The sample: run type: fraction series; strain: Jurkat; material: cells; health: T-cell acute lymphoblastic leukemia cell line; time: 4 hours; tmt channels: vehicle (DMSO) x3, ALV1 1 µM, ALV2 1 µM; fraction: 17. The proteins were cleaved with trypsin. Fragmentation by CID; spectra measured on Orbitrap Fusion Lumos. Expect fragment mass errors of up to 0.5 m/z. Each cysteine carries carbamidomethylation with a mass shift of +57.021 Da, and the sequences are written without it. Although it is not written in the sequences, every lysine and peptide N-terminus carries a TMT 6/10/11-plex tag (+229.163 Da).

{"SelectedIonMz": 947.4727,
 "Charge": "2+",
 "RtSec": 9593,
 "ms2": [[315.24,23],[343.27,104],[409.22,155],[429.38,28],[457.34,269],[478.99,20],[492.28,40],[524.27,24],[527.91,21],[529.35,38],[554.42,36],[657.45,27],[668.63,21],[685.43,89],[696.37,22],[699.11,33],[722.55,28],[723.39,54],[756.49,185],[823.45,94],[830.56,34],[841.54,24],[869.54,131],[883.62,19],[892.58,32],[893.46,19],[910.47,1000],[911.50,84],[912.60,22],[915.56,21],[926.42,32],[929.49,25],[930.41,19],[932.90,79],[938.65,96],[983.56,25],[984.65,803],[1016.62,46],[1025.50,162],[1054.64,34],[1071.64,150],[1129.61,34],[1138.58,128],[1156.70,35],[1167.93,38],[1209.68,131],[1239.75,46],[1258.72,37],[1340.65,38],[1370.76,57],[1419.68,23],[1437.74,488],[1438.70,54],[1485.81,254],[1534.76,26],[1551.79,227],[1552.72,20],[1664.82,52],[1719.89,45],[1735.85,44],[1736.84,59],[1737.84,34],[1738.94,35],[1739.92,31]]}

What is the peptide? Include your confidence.
1) LNPMAIDSPAMDFSR [99%]

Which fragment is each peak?
a1	315.24
b1	343.27
y3	409.22
a2	429.38
b2	457.34
y4	524.27
b3	554.42
a4	657.45
b4	685.43
b5	756.49
y7	823.45
a6	841.54
b6	869.54
y8-18	892.58
y8	910.47
y8 isotope	911.50
precursor-18^2	938.65
b7	984.65
y9	1025.50
b8-17	1054.64
b8	1071.64
y10	1138.58
y11	1209.68
b10	1239.75
y12	1340.65
b11	1370.76
y13-18	1419.68
y13	1437.74
y13 isotope	1438.70
b12	1485.81
y14-17	1534.76
y14	1551.79
y14 isotope	1552.72
b14	1719.89

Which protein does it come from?
B-cell lymphoma/leukemia 11B (BCL11B, Q9C0K0), residues 351 to 365.

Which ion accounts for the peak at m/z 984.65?
Peak m/z 984.65 -> b7: the first 7 residues (LNPMAID), charge 1+.